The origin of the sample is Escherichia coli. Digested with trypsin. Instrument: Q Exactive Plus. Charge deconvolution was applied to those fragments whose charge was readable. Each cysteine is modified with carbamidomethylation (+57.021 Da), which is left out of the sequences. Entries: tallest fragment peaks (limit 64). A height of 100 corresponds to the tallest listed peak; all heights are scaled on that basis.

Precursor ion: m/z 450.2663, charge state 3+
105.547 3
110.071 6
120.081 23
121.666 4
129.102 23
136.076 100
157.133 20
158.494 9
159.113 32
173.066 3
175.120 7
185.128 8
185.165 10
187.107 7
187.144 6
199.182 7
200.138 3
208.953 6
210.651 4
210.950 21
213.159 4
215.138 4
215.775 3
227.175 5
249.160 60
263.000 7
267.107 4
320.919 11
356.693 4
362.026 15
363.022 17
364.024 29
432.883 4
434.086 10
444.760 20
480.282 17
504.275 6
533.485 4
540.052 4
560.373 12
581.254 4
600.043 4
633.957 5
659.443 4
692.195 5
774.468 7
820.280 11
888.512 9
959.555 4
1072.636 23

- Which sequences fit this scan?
  YLLANDVAKLTK - 0.99

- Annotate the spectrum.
  129.102: y1-H2O
136.076: imm Y
157.133: int(LA-CO)
185.128: int(LA)
187.144: int(LT-CO)
199.182: int(LL-CO)
200.138: int(AK)
215.138: int(LT)
227.175: int(LL)
249.160: a2
444.760: y8^2+
480.282: y9^2+
560.373: y5
659.443: y6
774.468: y7
888.512: y8
959.555: y9
1072.636: y10

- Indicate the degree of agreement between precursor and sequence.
  The expected m/z is 450.2660, making the error +0.6 ppm.

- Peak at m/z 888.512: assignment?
  m/z 888.512 is due to y8, that is, the last 8 residues (NDVAKLTK), charge 1+.

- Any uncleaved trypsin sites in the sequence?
  Missed cleavages: 1; C-terminal to K9.

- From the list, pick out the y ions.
  y5, y6, y7, y8, y9 and y10.